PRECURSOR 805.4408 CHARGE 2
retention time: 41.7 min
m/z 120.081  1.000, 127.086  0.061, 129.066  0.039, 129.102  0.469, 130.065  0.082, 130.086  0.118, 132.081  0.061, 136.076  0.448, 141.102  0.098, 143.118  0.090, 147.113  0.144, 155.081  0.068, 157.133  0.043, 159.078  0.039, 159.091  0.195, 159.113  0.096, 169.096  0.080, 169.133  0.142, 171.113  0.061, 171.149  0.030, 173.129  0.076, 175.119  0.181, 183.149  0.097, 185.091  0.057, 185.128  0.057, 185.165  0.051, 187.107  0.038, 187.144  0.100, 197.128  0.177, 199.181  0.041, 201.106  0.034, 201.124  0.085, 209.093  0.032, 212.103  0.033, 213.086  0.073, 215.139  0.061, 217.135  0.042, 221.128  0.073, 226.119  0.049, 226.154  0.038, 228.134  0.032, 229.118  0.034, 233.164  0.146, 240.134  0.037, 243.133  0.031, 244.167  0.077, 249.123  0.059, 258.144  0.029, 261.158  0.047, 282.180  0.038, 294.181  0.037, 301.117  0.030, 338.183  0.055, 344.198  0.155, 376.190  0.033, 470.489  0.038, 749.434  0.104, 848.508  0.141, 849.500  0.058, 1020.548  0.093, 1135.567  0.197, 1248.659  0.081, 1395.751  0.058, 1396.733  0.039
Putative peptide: ITFIDGDVGQLLYR
Chance of being right: 90%
Calculated monoisotopic mass: 1608.8512 Da
Precursor mass error: +9.9 ppm
Bonds covered: 8 of 13
Measured neutral mass: 1608.867 Da
Order not fixed by the main ion series: I1-T2, G6-D7, G9-L12
Ion assignments:
- F immonium, 120.081
- Y immonium, 136.076
- y10, 1135.567
- y1, 175.119
- b2-H2O, 197.128
- b3-H2O, 344.198
- int FI-CO, 233.164
- y7, 848.508
- y6, 749.434
- a2, 187.144
- y9, 1020.548
- int ID-CO, 201.124
- y11, 1248.659
- int TF-CO, 221.128
- b2, 215.139
- int TF, 249.123
- y2, 338.183
- int FI, 261.158
- int ID, 229.118
- int FID, 376.190

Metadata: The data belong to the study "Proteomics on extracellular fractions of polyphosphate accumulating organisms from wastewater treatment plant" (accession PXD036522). An enrichment culture of polyphosphate accumulating organisms (dominated by Ca. Accumulibacter and Dechloromonas) was grown in an anaerobic-aerobic sequencing batch reactor simulating enhanced biological phosphate removal. The carbon source was switched to uniformly 13C-labelled acetate for 32 cycles (8 days), and biomass was sampled at the end of aerobic phases to follow 13C incorporation into extracellular polymeric substance proteins and estimate protein turnover. Sample details: organism: polyphosphate accumulating organism enrichment (Ca. Accumulibacter, Dechloromonas); material: extracellular polymeric substances of enrichment biomass; treatment: 13C-acetate labelling; medium: mineral medium with acetate and yeast extract; setting: anaerobic-aerobic sequencing batch reactor, end of aerobic phase; extract: alkaline EPS extraction (0.1 M NaOH, 80 °C). Digestion was done with trypsin. Instrument used: Q Exactive. Fragmentation used: HCD.